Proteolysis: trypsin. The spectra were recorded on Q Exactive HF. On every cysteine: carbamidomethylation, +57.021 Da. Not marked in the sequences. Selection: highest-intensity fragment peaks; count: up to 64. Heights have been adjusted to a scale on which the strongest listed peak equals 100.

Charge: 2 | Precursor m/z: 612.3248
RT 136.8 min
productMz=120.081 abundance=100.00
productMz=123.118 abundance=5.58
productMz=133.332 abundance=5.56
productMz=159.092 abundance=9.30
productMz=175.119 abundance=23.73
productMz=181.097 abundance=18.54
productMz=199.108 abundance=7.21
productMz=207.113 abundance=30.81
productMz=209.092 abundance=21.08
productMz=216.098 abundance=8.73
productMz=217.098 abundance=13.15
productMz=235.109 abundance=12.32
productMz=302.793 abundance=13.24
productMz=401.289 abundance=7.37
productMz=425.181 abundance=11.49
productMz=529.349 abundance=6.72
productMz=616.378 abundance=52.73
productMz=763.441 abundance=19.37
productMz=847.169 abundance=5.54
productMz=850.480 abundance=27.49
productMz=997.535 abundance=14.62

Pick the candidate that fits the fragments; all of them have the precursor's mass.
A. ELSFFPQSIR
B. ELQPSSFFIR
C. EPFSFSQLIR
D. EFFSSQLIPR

Option C. Tally of matched b and y ions: 1 for A, 1 for B, 7 for C and 1 for D.

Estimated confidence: near certain
Annotation:
- 120.081: F immonium
- 175.119: y1
- 199.108: a2
- 207.113: int. FS-CO
- 209.092: b2-H2O
- 216.098: int. SQ
- 217.098: int. FS-H2O
- 235.109: int. FS
- 401.289: y3
- 529.349: y4
- 616.378: y5
- 763.441: y6
- 850.480: y7
- 997.535: y8